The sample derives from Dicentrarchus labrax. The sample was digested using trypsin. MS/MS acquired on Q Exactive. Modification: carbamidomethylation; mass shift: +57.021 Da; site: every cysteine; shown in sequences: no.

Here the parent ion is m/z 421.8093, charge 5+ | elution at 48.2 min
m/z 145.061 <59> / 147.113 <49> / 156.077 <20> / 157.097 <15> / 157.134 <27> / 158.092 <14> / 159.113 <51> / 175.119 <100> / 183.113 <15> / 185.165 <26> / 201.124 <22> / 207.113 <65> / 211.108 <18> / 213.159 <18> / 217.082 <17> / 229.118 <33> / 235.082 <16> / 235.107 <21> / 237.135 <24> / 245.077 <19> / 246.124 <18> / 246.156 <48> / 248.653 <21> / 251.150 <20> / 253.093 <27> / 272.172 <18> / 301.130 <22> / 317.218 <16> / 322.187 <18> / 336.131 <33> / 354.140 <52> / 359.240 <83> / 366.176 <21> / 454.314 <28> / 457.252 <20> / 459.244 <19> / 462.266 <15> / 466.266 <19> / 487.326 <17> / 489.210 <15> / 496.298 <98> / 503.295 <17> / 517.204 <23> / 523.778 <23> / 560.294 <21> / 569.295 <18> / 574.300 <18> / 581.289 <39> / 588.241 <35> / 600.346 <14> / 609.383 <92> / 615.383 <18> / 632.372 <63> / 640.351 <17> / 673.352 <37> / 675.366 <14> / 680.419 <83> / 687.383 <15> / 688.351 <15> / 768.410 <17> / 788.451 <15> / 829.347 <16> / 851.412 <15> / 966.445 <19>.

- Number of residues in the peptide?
  The peptide has 19 residues.

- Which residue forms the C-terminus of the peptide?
  That is arginine (R).

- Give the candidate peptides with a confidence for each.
  SGVTDHYALDDNHALHLAR
Match confidence: 99%

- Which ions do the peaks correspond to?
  [(145.061, "b2"), (158.092, "y1-17"), (175.119, "y1"), (246.156, "y2"), (248.653, "y4^2"), (322.187, "internal HAL"), (336.131, "internal TDH-18"), (354.140, "internal TDH"), (359.240, "y3"), (459.244, "internal HALH"), (466.266, "y8^2"), (496.298, "y4"), (517.204, "internal TDHY"), (523.778, "y9^2"), (581.289, "y10^2"), (609.383, "y5"), (673.352, "y12^2"), (680.419, "y6")]

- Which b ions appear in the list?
  b2.

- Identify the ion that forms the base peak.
  m/z 175.119, ion y1, the last residue (R), charge 1+.